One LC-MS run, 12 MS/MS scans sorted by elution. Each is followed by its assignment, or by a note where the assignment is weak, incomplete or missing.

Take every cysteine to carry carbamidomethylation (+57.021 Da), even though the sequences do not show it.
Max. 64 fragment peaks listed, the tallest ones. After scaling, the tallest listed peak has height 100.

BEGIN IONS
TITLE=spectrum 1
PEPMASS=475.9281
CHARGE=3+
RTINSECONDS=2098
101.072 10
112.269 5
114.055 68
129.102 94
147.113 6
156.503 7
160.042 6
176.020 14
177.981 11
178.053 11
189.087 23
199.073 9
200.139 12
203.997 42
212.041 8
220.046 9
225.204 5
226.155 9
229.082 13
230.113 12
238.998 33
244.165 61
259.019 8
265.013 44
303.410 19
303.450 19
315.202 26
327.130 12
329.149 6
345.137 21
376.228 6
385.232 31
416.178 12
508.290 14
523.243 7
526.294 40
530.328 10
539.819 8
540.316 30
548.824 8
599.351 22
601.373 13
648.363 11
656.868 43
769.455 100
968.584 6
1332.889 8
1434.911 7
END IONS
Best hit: (ac)-ADTQAKPAASKAPK, confident
Protein match: Large ribosomal subunit protein eL33 (Dvir\GJ24565, B4LZC4)
Peaks accounted for:
immonium Q	101.072
b1	114.055
y1-H2O	129.102
y1	147.113
internal AK	200.139
y2-H2O	226.155
b2	229.082
internal TQ	230.113
y2	244.165
y3	315.202
internal DTQ-H2O	327.130
internal DTQ	345.137
y8-H2O++	376.228
y8++	385.232
internal DTQA	416.178
y5	530.328
y11-H2O++	539.819
y11-NH3++	540.316
y11++	548.824
y12++	599.351
y6	601.373
y13-NH3++	648.363
y13++	656.868
y8	769.455
y10	968.584

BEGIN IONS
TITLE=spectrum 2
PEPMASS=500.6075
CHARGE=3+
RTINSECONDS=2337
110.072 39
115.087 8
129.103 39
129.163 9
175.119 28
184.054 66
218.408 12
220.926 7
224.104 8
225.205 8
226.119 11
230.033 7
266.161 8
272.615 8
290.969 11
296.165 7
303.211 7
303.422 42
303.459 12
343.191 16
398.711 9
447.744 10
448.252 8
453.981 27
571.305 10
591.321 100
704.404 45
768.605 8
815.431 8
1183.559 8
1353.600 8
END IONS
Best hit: HKFASPQLGSGSKR, probable
Protein match: Ribosomal RNA processing protein 1 homolog (Dvir\GJ18264, B4M977)
Peaks accounted for:
immonium H	110.072
y1	175.119
internal PQ	226.119
b2	266.161
y6++	296.165
y2	303.211
b7++	398.711
b5	571.305
y6	591.321
y7	704.404
y8-NH3	815.431

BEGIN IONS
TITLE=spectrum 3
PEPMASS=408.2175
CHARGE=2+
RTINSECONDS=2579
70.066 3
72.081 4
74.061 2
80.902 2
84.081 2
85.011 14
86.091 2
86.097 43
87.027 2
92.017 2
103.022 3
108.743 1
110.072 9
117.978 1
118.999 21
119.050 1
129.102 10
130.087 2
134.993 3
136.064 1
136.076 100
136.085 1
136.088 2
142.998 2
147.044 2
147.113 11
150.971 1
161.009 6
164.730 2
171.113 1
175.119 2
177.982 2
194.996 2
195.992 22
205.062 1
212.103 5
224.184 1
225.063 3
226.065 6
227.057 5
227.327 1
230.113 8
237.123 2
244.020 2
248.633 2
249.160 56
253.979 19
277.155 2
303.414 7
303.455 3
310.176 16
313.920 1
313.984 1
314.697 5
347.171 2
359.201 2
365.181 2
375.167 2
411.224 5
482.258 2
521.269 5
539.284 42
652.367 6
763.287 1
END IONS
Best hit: YIGATYK, confident
Peaks accounted for:
immonium T	74.061
immonium K-NH3	84.081
immonium L/I	86.097
y1-H2O	129.102
y1-NH3	130.087
immonium Y	136.076
y1	147.113
internal IG	171.113
internal GAT-H2O	212.103
internal GAT	230.113
a2	249.160
b2	277.155
y2	310.176
y3	411.224
y4	482.258
y5-H2O	521.269
y5	539.284
y6	652.367

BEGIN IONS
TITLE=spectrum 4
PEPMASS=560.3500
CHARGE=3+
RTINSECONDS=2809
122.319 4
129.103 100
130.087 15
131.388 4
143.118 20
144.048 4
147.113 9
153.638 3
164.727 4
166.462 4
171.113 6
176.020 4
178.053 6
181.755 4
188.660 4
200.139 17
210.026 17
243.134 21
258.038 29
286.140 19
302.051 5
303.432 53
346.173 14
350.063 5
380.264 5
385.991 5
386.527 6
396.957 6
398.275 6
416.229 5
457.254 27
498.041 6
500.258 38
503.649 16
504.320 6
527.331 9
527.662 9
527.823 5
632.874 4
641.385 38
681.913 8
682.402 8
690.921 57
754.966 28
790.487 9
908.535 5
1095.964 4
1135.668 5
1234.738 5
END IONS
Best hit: VAKVNILIRPDGQKK, probable
Protein match: Large ribosomal subunit protein uL23 N-terminal domain-containing protein (Dvir\GJ12535, B4LBU6)
Peaks accounted for:
y1-H2O	129.103
y1-NH3	130.087
a2	143.118
y1	147.113
b2	171.113
b4-H2O	380.264
b4	398.275
y13+++	503.649
y14+++	527.331
y14+++ iso1	527.662
y9++	527.823
y11-NH3++	632.874
y11++	641.385
y12-H2O++	681.913
y12-NH3++	682.402
y12++	690.921
y13++	754.966
y14++	790.487

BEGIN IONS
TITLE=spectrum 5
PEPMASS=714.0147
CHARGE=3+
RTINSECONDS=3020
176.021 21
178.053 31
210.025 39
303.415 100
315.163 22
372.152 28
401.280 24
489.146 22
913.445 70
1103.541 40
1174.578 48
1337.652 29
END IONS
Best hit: NSISSGSAVYAGYEKEPQPR, possible
Peaks accounted for:
b3	315.163
y17++	913.445
y9	1103.541
y10	1174.578
y11	1337.652

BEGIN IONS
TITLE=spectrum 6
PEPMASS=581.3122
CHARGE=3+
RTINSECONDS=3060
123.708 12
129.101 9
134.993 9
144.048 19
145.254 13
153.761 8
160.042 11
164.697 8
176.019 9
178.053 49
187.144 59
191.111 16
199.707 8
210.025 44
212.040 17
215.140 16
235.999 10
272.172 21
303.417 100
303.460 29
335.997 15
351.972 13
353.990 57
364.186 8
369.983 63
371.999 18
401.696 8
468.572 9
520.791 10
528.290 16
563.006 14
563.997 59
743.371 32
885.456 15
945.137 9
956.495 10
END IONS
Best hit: TIITQSAAAAASQQQPR, probable
Protein match: HDAg domain-containing protein (Dvir\GJ14299, B4MBH4)
Peaks accounted for:
a2	187.144
b2	215.140
y2	272.172
y4	528.290
y8	885.456
y9	956.495

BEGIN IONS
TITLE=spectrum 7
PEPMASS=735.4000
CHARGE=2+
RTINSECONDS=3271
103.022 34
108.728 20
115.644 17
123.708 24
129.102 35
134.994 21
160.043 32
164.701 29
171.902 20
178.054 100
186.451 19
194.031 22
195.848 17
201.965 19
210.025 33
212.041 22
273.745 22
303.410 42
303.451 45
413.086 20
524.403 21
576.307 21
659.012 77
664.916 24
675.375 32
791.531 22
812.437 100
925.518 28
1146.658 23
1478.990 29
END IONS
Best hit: LSLCALHVTQTAR, probable
Protein match: Large ribosomal subunit protein eL18 (Dvir\GJ13360, B4LI71)
Peaks accounted for:
y5	576.307
y6	675.375
y7	812.437
y8	925.518

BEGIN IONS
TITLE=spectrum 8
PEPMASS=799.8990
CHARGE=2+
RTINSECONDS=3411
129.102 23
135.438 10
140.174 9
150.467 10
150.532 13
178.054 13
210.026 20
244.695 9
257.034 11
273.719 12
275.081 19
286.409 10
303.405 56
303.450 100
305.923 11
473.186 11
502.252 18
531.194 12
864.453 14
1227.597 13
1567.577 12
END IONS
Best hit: CNLTFVFSKPEEK, probable
Protein match: Ubiquitin-ribosomal protein eS31 fusion protein (Dvir\GJ21841, B4LR26)
Peaks accounted for:
y1-H2O	129.102
b2	275.081
y4	502.252
y7	864.453

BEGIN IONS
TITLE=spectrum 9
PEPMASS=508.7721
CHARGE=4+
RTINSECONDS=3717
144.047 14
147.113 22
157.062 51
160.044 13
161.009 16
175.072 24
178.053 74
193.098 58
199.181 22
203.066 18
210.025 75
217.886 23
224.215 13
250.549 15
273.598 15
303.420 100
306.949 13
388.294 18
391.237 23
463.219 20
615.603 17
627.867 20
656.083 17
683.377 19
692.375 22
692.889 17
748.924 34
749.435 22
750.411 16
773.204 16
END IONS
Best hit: SDGYILEGKELEFYLKK, probable
Protein match: 40S ribosomal protein S8 (Dvir\GJ10625, B4M5R4)
Peaks accounted for:
y1	147.113
a2	175.072
b2	203.066
y3	388.294
y10++	627.867
y11-H2O++	683.377
y11++	692.375
y12++	748.924

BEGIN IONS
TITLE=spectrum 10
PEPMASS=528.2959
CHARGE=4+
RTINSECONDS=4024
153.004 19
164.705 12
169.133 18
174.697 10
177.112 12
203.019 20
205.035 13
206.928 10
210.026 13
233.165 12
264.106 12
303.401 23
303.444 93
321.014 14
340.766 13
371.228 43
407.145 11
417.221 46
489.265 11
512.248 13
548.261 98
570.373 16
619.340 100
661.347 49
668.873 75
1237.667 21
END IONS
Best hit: FLVHNVRELEVLLMQNR, probable
Peaks accounted for:
a2	233.165
y3	417.221
b8-H2O++	489.265
y4	548.261
b10++	619.340
y5	661.347
b11++	668.873
b10	1237.667

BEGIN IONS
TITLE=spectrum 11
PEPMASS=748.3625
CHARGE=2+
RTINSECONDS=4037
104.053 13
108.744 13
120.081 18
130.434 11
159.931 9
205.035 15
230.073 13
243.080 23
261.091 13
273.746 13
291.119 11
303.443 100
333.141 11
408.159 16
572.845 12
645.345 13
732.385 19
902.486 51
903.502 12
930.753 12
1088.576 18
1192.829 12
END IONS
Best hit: (ac)-SMFWGLSMKPNR, probable
Protein match: FK506-binding protein (Dvir\GJ14288, B4MBJ9)
Peaks accounted for:
immonium M	104.053
immonium F	120.081
b2-H2O	243.080
b2	261.091
b3	408.159
y5	645.345
y6	732.385
y8	902.486
y9	1088.576

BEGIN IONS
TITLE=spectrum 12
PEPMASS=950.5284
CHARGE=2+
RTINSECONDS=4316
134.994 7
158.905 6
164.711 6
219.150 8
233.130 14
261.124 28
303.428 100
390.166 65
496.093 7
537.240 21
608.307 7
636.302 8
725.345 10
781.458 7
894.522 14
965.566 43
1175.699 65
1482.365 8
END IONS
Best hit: KLEEPIALAPIPYEFVA, probable
Protein match: Large ribosomal subunit protein eL21 (Dvir\GJ15013, B4LQQ0)
Peaks accounted for:
internal PYE	390.166
internal PYEFV	636.302
y6	725.345
b7	781.458
b8	894.522
b9	965.566
b11	1175.699

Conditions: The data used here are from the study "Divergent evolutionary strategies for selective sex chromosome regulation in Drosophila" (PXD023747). The biological source of the sample is Drosophila virilis. The sample: treatment: FLAG pull-down of MSL2vir-FLAG; extract: anti-FLAG affinity purification, on-bead tryptic digest. The proteins underwent trypsin digestion. Acquisition: HCD on Q Exactive HF.